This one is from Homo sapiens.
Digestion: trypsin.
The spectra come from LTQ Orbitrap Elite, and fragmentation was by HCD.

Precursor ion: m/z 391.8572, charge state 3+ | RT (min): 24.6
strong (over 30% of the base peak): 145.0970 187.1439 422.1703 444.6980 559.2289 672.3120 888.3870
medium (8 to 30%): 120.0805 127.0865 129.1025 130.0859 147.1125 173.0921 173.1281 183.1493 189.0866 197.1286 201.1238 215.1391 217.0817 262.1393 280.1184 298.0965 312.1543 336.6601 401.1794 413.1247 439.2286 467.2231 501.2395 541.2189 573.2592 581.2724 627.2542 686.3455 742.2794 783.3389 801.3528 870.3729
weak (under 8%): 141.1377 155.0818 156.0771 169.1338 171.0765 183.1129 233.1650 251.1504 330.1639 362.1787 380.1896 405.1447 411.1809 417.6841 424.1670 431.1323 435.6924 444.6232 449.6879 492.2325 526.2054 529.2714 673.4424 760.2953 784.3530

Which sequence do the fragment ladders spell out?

The precursor has m/z 391.8572 and charge 3+, which gives a neutral mass of 1172.550 Da.

y ladder from the C-terminus, baseline water + proton = 19.018:
y1 147.1125: +128.0947 = K
y2 262.1393: +115.0268 = D
y3 422.1703: +160.0310 = C(+57.02)
y4 559.2289: +137.0586 = H
y5 672.3120: +113.0831 = L/I
y6 801.3528: +129.0408 = E
y7 888.3870: +87.0342 = S
Remaining mass between the last y ion and MH+: 285.17 = a gap that this step does not resolve

What the steps support is [285.17]SELHC[+57.0215]DK; they leave the rest open. L is written for L/I.

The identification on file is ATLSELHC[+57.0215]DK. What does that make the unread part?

ATL weighs 285.169, for the gap of 285.17.
Calculated mass 1172.550 Da; observed 1172.550 Da.

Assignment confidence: 0.99
Fragment matches: y1 147.11; y2 262.14; y3 422.17; y4 559.23; y4(2+) 280.12; y5 672.31; y5(2+) 336.66; y6 801.35; y6(2+) 401.18; y7 888.39; y7(2+) 444.70; y8(2+) 501.24; b2 173.09; y1-H2O 129.10; y1-NH3 130.09; y3-NH3 405.14; y4-H2O 541.22; y6-H2O 783.34; y7-H2O 870.37; y7-H2O(2+) 435.69; y8-H2O(2+) 492.23; b2-H2O 155.08; a2 145.10; internal-LS-CO 173.13; internal-LS-H2O 183.11; internal-TL-CO 187.14; internal-SE-CO 189.09; internal-TL-H2O 197.13; internal-LS 201.12; internal-TL 215.14; internal-SE 217.08; internal-LH 251.15; internal-HC[+57.0215] 298.10; internal-LSE-H2O 312.15; internal-LSE 330.16; internal-ELH 380.19; internal-LHC[+57.0215] 411.18; internal-HC[+57.0215]D 413.12; internal-SELH 467.22; internal-LHC[+57.0215]D 526.21